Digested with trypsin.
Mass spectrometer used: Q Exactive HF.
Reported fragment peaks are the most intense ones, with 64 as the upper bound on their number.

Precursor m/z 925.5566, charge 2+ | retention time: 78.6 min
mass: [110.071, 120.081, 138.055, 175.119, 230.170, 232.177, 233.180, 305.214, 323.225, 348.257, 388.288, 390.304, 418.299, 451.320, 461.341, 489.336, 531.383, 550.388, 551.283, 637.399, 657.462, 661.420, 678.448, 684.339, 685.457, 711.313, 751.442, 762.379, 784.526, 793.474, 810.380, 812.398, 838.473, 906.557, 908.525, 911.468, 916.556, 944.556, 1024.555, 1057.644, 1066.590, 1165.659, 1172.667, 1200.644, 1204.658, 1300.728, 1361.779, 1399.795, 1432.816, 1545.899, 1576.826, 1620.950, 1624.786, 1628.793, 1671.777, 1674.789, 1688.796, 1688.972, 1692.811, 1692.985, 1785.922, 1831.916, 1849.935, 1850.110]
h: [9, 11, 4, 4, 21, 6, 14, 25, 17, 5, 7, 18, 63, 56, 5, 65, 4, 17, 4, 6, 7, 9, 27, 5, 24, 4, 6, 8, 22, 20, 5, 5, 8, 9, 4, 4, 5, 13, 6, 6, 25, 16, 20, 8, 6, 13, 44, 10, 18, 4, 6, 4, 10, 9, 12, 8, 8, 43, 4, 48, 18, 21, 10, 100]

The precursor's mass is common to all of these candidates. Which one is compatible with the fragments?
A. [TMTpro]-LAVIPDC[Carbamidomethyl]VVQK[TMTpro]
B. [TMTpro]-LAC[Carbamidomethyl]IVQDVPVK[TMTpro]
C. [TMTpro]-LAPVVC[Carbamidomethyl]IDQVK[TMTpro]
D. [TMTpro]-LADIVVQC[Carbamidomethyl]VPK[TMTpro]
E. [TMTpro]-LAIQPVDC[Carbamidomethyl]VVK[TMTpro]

C ([TMTpro]-LAPVVC[Carbamidomethyl]IDQVK[TMTpro]).

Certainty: 99%
Annotation: [(451.32, "y1"), (550.39, "y2"), (678.45, "y3"), (793.47, "y4"), (906.56, "y5"), (1066.59, "y6"), (1165.66, "y7"), (1361.78, "y9"), (1432.82, "y10"), (418.30, "b1"), (489.34, "b2"), (685.46, "b4"), (784.53, "b5"), (944.56, "b6"), (1057.64, "b7"), (1172.67, "b8"), (1300.73, "b9"), (1399.80, "b10"), (661.42, "y3-17"), (390.30, "a1"), (461.34, "a2"), (657.46, "a4"), (916.56, "precursor-18^2"), (1850.11, "precursor"), (684.34, "internal PVVC[Carbamidomethyl]ID"), (305.21, "intact tag")]